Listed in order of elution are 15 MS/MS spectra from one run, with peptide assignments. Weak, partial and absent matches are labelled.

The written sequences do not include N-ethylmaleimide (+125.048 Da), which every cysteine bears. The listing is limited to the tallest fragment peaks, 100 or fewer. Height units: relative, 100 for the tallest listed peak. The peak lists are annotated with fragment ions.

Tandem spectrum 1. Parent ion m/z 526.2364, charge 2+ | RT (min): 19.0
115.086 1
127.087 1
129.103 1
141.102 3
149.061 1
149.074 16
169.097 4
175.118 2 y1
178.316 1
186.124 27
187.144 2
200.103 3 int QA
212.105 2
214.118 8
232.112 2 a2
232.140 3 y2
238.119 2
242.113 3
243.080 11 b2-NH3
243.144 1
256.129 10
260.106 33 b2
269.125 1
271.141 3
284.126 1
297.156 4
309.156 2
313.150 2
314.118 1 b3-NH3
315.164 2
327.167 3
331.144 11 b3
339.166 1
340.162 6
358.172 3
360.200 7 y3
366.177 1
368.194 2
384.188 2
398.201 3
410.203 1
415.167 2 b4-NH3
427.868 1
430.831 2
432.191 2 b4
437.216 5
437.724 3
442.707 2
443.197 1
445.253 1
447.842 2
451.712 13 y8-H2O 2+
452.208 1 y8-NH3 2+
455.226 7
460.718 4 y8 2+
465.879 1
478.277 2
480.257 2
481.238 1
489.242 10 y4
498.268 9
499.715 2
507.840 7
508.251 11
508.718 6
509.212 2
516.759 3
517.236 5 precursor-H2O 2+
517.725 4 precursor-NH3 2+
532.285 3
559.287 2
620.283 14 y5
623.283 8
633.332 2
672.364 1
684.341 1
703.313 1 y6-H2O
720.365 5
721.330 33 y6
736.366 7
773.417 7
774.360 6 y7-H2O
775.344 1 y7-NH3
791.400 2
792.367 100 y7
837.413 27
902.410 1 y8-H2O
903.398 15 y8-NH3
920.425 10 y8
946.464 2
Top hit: MQATMEQGR
Match confidence: confident

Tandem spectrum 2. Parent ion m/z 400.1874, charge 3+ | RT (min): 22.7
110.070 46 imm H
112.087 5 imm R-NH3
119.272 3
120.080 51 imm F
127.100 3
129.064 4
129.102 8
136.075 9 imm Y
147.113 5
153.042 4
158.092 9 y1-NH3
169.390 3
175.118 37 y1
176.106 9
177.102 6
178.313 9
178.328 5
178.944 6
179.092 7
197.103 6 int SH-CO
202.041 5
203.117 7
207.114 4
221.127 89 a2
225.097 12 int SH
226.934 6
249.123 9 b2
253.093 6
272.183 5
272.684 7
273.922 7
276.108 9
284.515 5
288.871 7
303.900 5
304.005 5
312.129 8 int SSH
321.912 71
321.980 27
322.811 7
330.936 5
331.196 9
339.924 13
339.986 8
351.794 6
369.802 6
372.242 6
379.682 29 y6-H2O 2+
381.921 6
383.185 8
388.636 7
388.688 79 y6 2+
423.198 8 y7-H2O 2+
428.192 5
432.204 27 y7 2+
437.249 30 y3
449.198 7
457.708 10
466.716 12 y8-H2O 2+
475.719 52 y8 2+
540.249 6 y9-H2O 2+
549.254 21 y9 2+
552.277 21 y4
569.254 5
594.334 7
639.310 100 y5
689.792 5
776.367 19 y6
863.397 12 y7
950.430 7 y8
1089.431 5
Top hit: TFSSHSDYVR
Match confidence: confident

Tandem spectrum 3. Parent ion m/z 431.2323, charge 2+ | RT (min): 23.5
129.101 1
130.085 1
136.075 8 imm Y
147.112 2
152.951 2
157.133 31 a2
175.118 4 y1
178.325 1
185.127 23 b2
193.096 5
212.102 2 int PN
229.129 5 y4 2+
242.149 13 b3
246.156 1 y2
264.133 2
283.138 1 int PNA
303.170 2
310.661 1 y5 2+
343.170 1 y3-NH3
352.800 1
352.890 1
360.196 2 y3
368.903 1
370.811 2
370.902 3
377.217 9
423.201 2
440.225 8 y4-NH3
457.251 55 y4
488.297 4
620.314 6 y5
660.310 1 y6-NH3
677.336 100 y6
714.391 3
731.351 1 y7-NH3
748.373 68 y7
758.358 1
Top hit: IAGYPNAR
Match confidence: confident

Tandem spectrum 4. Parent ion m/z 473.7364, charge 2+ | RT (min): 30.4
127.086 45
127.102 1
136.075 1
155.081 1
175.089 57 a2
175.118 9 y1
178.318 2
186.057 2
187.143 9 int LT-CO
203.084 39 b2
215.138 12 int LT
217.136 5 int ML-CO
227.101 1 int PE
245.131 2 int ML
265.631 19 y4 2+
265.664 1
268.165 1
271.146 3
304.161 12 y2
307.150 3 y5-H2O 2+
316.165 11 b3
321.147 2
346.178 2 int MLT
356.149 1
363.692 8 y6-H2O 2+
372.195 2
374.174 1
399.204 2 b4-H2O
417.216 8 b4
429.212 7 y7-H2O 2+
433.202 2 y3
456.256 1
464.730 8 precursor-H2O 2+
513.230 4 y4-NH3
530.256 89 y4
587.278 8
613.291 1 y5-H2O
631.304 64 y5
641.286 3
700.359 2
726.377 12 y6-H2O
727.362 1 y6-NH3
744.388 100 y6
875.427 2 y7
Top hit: AMLTPEER
Match confidence: confident

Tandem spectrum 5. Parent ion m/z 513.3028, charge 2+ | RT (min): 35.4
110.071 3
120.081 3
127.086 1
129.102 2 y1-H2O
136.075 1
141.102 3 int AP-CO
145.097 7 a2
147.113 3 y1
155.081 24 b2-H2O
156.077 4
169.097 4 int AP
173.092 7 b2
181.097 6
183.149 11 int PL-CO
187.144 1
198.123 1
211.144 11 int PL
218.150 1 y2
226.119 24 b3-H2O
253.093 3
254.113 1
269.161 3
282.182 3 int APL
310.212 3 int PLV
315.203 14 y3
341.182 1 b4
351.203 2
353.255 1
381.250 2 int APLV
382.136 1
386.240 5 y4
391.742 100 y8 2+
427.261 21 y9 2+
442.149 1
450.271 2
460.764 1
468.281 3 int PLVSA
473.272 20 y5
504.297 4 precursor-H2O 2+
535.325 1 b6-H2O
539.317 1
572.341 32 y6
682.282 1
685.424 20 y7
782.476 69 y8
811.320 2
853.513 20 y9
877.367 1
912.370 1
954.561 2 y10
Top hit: ATAPLVSAPAK
Match confidence: confident

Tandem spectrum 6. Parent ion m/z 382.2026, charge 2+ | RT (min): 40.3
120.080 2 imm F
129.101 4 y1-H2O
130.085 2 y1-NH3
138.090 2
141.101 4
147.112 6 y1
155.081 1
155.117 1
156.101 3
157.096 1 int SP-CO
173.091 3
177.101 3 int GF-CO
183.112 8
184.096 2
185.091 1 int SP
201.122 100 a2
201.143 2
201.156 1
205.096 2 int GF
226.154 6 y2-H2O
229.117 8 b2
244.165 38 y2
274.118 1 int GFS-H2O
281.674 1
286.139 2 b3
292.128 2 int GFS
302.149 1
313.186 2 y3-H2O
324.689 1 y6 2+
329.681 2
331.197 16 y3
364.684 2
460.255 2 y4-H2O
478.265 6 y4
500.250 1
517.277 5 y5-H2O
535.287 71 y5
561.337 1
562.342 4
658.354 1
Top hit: DLGFSPK
Match confidence: confident

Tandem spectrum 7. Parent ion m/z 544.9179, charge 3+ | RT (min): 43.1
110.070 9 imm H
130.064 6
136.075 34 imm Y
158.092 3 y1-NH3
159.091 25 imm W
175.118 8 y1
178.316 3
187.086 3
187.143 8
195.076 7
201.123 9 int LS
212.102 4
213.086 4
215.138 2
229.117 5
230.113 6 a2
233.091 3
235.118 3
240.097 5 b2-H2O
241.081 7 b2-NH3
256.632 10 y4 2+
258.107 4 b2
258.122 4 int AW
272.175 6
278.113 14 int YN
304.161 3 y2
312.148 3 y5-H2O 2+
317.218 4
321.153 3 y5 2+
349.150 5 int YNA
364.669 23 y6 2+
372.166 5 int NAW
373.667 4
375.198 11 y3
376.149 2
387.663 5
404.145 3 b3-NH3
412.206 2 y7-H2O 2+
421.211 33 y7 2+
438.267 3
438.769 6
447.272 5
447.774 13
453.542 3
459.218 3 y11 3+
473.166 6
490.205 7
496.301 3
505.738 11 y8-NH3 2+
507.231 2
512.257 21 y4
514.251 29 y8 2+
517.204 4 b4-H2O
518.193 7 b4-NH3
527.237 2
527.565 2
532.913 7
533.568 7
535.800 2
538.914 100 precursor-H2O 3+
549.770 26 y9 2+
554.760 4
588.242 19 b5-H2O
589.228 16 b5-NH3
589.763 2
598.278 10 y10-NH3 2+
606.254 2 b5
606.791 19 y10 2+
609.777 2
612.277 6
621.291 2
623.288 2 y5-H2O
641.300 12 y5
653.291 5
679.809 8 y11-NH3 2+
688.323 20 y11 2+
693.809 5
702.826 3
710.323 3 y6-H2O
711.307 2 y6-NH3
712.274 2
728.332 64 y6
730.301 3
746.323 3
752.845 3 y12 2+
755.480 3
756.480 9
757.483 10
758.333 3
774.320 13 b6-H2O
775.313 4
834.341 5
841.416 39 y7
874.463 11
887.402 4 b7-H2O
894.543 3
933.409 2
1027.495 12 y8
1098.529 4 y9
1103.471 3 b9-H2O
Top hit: QEYNAWLSEHAER
Match confidence: confident

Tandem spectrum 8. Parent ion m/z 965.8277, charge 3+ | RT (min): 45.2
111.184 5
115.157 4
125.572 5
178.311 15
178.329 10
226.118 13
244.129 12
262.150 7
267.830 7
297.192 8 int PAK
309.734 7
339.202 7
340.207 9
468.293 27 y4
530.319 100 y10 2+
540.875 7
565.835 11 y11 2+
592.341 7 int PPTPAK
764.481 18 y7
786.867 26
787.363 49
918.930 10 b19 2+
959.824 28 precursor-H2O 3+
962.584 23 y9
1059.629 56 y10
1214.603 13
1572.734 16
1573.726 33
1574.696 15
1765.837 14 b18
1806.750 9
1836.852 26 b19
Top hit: ENAPPARPAPAAASSFDDAPPTPAKPPVR
Match confidence: possible

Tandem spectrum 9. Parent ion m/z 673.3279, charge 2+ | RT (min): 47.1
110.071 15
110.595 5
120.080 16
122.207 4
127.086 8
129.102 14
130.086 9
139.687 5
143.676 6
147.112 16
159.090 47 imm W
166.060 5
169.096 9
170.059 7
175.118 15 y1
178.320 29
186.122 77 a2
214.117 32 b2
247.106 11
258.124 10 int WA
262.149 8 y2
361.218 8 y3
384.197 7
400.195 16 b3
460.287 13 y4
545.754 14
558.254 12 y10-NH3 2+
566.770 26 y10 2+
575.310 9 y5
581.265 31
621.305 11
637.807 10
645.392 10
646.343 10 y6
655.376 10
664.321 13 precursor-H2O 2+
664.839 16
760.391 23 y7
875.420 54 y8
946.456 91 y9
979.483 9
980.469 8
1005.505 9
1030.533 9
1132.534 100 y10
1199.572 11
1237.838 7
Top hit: NVWADNADVVSR
Match confidence: confident

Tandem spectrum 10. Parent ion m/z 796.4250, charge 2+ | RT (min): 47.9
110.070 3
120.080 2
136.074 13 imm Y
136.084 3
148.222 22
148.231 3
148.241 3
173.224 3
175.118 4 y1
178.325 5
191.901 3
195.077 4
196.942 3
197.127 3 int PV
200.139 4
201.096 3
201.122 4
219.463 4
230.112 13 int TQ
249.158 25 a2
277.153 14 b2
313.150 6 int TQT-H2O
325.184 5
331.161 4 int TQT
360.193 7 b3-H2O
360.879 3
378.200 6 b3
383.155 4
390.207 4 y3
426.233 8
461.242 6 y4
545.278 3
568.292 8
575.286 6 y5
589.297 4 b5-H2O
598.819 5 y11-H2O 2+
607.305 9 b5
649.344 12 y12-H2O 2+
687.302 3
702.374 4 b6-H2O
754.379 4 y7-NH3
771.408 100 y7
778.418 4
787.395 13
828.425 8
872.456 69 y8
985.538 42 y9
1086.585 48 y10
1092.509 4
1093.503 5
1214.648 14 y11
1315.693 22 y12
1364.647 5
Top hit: YITQTLTPVNASQR
Match confidence: confident

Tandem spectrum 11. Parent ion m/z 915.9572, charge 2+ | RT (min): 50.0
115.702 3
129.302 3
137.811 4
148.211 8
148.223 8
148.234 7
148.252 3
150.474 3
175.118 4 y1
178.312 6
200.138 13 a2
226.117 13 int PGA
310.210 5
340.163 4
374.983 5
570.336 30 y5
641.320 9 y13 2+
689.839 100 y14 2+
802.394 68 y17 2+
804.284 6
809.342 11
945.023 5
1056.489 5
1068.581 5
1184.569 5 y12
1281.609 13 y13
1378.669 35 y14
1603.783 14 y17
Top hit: NIPGAPPGAGQGEDPLANR
Match confidence: probable

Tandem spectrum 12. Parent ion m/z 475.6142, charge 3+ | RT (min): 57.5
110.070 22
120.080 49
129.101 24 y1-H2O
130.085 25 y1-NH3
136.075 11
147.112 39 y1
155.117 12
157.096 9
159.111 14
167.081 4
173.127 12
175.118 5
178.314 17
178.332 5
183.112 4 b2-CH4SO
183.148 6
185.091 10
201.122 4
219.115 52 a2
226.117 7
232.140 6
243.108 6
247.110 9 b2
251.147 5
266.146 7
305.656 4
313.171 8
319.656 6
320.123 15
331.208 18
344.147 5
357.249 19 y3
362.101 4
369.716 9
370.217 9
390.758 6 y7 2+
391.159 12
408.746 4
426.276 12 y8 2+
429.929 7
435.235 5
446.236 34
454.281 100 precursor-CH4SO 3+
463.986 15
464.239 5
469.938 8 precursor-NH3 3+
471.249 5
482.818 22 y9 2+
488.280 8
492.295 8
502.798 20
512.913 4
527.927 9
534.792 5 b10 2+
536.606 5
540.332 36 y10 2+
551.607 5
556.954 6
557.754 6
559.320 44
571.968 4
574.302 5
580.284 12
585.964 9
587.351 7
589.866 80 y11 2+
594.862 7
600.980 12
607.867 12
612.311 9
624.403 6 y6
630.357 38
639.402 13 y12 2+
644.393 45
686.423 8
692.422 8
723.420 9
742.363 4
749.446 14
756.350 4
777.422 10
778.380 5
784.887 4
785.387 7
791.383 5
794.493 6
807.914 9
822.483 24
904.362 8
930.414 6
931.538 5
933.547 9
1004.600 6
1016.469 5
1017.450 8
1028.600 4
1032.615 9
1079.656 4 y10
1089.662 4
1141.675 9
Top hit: M[+15.9949]VVDLARPGIPLK
Match confidence: confident

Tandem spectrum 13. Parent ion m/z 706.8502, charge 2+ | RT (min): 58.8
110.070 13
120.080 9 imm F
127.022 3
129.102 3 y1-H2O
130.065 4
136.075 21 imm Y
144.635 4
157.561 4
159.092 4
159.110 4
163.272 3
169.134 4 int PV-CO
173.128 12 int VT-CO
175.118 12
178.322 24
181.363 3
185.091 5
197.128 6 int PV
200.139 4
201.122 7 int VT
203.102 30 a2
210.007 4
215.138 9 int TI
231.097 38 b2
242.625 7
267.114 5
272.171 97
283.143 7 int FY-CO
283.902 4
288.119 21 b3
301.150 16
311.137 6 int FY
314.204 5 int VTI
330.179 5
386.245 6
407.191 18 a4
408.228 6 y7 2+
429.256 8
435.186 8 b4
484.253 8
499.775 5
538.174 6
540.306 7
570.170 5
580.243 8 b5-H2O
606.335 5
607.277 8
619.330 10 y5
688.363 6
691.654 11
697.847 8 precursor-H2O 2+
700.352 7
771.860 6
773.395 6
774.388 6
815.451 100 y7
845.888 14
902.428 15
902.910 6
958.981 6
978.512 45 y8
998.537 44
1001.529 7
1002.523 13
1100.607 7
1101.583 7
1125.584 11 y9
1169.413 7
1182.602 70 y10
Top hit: TEGFYPVTIEEK
Match confidence: probable

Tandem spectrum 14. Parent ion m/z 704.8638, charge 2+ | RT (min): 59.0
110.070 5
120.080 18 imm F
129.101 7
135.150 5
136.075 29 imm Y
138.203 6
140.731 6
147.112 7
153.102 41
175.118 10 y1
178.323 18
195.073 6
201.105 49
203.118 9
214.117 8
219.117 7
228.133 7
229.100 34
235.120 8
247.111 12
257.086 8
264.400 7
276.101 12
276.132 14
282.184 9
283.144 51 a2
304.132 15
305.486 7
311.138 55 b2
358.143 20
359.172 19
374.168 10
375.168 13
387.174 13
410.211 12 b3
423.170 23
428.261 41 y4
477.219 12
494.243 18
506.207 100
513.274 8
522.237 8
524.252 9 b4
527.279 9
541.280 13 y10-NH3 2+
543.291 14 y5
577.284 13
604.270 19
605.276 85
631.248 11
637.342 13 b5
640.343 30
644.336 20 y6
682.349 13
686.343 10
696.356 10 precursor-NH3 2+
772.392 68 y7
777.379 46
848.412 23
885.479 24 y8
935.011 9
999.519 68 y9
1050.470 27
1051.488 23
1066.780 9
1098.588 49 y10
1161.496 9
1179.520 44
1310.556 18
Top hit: YFVNIQTDGPVR
Match confidence: confident

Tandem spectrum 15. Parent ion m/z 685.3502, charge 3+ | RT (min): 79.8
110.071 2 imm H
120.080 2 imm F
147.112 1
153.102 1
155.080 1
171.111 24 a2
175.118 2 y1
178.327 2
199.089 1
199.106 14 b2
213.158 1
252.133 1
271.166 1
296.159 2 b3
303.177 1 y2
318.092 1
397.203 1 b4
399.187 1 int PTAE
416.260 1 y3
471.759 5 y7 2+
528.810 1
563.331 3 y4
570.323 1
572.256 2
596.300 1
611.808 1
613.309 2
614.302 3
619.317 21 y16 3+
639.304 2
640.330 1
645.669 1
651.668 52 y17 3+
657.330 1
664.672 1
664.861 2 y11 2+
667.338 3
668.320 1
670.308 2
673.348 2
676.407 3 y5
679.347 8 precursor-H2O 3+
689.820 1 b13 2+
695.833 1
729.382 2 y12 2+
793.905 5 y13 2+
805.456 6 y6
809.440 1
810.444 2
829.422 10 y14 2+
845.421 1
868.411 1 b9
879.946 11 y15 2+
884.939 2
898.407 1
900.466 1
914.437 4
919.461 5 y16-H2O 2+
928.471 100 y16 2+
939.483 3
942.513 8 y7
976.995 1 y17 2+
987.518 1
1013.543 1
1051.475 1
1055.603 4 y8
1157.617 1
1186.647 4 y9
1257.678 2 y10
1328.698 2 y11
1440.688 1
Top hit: TPPTAEEAAMLHELFIQR
Match confidence: confident

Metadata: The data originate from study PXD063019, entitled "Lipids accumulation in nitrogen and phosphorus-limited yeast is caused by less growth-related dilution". The study covers Yarrowia lipolytica and Rhodotorula toruloides. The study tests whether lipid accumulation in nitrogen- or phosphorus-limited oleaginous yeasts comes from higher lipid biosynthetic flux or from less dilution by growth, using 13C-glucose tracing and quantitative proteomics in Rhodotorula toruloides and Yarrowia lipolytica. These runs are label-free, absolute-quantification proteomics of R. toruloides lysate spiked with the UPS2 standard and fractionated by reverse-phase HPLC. Recorded for this sample: strain: IFO0880; material: cells; method: label-free data-dependent acquisition, Orbitrap Fusion Lumos. The enzyme used for digestion was trypsin. Frag. method: HCD.